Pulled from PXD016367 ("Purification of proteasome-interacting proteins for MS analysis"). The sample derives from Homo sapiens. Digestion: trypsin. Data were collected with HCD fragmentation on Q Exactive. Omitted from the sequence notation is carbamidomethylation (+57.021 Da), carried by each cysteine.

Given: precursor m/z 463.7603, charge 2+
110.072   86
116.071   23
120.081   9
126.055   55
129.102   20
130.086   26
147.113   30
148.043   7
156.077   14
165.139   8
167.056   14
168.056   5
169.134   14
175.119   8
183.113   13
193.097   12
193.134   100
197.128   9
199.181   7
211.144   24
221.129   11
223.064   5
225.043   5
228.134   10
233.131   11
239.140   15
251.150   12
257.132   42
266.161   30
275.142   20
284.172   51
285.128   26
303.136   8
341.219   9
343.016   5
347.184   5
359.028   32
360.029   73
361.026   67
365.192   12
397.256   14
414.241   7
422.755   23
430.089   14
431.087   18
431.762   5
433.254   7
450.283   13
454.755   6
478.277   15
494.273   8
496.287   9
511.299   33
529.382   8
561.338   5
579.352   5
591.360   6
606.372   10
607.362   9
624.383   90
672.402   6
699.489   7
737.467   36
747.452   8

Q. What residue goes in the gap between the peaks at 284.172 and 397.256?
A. The residue matching the gap of 113.084 is leucine or isoleucine (L/I), residue mass 113.084.

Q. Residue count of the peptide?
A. Peptide length = 7 residues.

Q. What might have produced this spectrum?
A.
1. (+42.01)-M(+15.99)LLNLHK (0.90)

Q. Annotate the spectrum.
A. 110.072 (imm H) | 129.102 (y1-H2O) | 130.086 (y1-NH3) | 147.113 (y1) | 239.140 (b2-CH4SO) | 266.161 (y2-H2O) | 275.142 (a2) | 284.172 (y2) | 285.128 (b2-H2O) | 303.136 (b2) | 341.219 (internal LLN) | 365.192 (internal NLH) | 397.256 (y3) | 431.762 (parent-CH4SO 2+) | 454.755 (parent-H2O 2+) | 478.277 (internal LNLH) | 494.273 (y4-NH3) | 511.299 (y4) | 579.352 (b5-CH4SO) | 607.362 (y5-NH3) | 624.383 (y5) | 737.467 (y6)

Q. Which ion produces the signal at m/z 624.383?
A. mz=624.383; ion=y5; description=the last 5 residues (LNLHK), charge 1+

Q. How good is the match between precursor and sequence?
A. The mass error is +0.6 ppm, as the calculated m/z is 463.7600.

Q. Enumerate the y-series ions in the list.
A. y1, y2, y3, y4, y5 and y6.

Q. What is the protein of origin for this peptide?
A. 26S proteasome non-ATPase regulatory subunit 14 (PSMD14, O00487), residues 216 to 222.